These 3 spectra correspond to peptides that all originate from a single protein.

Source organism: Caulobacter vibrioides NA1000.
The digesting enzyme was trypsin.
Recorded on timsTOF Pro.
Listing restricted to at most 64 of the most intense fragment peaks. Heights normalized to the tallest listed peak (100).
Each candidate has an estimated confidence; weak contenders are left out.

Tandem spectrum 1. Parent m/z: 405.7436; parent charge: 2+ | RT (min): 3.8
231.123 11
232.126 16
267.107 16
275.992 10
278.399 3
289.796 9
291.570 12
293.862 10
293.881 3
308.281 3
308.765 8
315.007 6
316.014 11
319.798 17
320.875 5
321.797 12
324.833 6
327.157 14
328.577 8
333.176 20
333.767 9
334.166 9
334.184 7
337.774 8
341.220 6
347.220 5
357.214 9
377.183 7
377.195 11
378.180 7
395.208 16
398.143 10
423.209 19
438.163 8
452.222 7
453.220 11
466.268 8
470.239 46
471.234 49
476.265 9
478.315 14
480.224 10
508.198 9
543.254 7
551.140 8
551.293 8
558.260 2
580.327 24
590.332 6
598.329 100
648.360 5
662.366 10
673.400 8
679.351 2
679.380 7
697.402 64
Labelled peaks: 333.176 y3 | 377.195 int. KHE-H2O | 395.208 int. KHE | 452.222 y4-H2O | 470.239 y4 | 478.315 b4 | 580.327 y5-H2O | 590.332 b5-NH3 | 598.329 y5 | 679.380 y6-H2O | 697.402 y6
Proposed peptides:
1. LVKHEGK (98%)

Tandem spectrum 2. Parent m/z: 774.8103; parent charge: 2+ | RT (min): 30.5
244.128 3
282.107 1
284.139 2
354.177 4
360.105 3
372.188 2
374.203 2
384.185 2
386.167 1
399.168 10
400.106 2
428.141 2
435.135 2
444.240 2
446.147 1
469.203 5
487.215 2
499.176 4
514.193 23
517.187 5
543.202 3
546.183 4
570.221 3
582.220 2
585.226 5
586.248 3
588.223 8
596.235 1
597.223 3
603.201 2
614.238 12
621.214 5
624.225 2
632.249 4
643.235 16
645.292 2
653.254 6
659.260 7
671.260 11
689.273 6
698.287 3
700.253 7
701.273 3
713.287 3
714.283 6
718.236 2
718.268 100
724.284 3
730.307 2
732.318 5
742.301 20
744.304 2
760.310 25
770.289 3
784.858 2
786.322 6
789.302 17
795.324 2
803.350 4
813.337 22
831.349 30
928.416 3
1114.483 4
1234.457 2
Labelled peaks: 244.128 b3 | 284.139 int. PW | 360.105 int. DDE | 384.185 b5-H2O | 399.168 int. PWD | 435.135 y4 | 514.193 int. PWDD | 546.183 int. WDDE | 603.201 y5-H2O | 614.238 b7-H2O | 621.214 y5 | 632.249 b7 | 643.235 int. PWDDE | 671.260 b8-H2O | 689.273 b8 | 700.253 y6-H2O | 718.268 y6 | 732.318 a9 | 742.301 b9-H2O | 760.310 b9 | 789.302 y7 | 803.350 a10 | 813.337 b10-H2O | 831.349 b10 | 1114.483 b12 | 1234.457 y12
Proposed peptides:
1. ATAASDDGAAPWDDEG (99%)

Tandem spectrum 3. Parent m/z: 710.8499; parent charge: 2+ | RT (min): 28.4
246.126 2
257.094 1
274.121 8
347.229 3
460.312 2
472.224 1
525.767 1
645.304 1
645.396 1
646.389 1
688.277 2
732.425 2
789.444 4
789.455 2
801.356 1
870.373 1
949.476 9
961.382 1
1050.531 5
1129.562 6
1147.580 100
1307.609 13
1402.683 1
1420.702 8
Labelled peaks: 246.126 a2 | 274.121 b2 | 347.229 y3 | 460.312 y4 | 472.224 b4 | 525.767 y10++ | 645.304 y12-H2O++ | 645.396 y6 | 732.425 y7 | 789.444 y8 | 949.476 y9 | 961.382 b9 | 1050.531 y10 | 1129.562 y11-H2O | 1147.580 y11 | 1307.609 y12 | 1420.702 precursor
Proposed peptides:
1. LC[Carbamidomethyl]PTC[Carbamidomethyl]GSGQLSLK (99%)

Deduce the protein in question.
DNA topoisomerase 1 (topA, A0A0H3CA12).

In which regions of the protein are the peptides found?
LVKHEGK (210-216), LCPTCGSGQLSLK (598-610), ATAASDDGAAPWDDEG (884-899).

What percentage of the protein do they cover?
4% of the protein: 36 of 899 residues.